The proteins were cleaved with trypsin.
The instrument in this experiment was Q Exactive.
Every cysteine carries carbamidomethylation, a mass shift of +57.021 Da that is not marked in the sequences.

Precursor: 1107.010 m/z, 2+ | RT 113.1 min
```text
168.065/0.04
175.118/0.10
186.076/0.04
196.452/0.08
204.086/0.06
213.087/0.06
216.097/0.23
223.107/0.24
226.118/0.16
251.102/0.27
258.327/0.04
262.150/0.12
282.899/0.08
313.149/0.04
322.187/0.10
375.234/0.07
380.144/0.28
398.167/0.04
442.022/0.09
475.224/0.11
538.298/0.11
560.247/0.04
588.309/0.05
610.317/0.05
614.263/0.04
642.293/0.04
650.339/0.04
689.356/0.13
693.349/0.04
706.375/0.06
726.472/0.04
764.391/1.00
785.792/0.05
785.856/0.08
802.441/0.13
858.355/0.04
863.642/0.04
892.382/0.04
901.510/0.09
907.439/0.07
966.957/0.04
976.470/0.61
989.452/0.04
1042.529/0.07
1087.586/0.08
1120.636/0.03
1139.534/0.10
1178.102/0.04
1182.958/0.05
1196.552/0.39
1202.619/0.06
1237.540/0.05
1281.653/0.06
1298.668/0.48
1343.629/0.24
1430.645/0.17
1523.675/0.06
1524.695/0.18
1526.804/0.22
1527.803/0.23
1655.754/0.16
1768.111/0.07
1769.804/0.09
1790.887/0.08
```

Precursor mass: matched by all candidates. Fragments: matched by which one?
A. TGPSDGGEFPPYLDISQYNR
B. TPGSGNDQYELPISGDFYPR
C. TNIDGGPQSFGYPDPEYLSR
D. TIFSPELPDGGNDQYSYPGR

C (TNIDGGPQSFGYPDPEYLSR). Matched ions (b and y): 1 for A, 2 for B, 14 for C and 2 for D.

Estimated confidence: 0.99
Marked peaks: {"y1+": 175.118, "y2+": 262.150, "y3+": 375.234, "y4+": 538.298, "y6+": 764.391, "y8+": 976.470, "y9+": 1139.534, "y10+": 1196.552, "y11+": 1343.629, "y12+": 1430.645, "y14+": 1655.754, "y16+": 1769.804, "b2+": 216.097, "b12+": 1237.540, "PD internal": 213.087, "PQ internal": 226.118, "PQS internal": 313.149}